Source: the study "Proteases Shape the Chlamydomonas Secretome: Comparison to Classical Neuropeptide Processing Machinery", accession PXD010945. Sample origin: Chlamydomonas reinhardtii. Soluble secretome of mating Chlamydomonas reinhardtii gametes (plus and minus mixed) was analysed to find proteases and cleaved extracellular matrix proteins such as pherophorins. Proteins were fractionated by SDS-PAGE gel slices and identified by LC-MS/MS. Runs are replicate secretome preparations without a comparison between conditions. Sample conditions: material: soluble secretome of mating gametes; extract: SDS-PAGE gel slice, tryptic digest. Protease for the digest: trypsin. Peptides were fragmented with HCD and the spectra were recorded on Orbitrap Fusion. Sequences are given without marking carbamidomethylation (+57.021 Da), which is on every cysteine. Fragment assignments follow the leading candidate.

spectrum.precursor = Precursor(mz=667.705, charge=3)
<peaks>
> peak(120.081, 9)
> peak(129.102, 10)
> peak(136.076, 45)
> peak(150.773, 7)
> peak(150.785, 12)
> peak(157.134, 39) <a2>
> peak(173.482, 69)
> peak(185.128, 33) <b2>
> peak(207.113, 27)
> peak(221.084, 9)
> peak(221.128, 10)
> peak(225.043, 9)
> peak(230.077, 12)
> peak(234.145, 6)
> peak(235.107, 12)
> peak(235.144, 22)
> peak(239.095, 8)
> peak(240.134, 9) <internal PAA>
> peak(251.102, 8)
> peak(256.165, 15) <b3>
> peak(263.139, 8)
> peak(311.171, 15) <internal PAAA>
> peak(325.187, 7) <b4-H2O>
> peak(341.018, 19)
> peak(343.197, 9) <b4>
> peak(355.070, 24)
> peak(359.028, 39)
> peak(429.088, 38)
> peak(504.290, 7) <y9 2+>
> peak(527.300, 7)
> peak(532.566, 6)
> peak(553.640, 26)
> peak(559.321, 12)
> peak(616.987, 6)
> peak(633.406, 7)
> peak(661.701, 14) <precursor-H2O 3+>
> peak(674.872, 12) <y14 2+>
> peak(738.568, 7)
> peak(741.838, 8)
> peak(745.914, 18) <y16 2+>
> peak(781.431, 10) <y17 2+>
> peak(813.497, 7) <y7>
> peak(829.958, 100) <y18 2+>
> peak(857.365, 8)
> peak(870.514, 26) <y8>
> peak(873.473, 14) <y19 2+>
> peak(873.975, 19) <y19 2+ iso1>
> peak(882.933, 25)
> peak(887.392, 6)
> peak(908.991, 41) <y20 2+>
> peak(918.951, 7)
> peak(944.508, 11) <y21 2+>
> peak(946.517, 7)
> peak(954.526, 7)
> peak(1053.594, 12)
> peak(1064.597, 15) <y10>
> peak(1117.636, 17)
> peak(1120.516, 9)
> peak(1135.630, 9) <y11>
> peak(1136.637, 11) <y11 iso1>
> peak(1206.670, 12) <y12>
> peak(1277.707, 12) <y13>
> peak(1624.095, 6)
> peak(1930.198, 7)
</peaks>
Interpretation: LAASPAAAAAAAGHGAVVQLQR
ID confidence: 99%
Competing matches: none in contention
Intensity explained: 44%
Bonds covered: 14 of 21
Protein match: 5-methyltetrahydropteroyltriglutamate--homocysteine S-methyltransferase (CHLRE_03g180750v5, A8JH37)
Protein's organism: Chlamydomonas reinhardtii
Measured neutral mass: 2000.093 Da